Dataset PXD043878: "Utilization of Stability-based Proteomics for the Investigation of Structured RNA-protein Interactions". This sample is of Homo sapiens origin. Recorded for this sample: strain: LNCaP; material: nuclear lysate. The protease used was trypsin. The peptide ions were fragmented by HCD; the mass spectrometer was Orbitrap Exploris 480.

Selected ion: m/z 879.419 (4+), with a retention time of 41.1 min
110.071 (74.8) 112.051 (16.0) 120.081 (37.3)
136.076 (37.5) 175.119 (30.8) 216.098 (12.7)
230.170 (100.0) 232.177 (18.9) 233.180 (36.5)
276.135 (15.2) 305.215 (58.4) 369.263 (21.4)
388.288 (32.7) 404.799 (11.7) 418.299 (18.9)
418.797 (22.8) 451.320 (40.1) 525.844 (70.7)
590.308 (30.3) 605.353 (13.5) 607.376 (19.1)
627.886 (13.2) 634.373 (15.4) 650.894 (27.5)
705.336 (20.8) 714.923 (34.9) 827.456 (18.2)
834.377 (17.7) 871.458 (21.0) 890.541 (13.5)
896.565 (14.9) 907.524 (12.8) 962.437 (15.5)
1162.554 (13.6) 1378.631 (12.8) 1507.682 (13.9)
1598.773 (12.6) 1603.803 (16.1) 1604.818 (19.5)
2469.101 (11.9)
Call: [+304.2071]-LTDTSK[+304.2071]DEENHEESESLQEDMLGNR (0.99)
Modified residues: a TMTpro tag on the N-terminus and a TMTpro tag on K6
Calculated monoisotopic mass: 3513.6662 Da
Cleavages seen: 12 of 24
Organism: Homo sapiens
Neutral mass: 3513.647 Da
Peak assignments: {"immonium H": 110.071, "y1": 175.119, "intact tag": 305.215, "b1": 418.299, "y5": 590.308, "b6++": 627.886, "b3": 634.373, "y6": 705.336, "y7": 834.377, "b10++": 871.458, "y8": 962.437, "y10": 1162.554, "y12": 1378.631, "y13": 1507.682}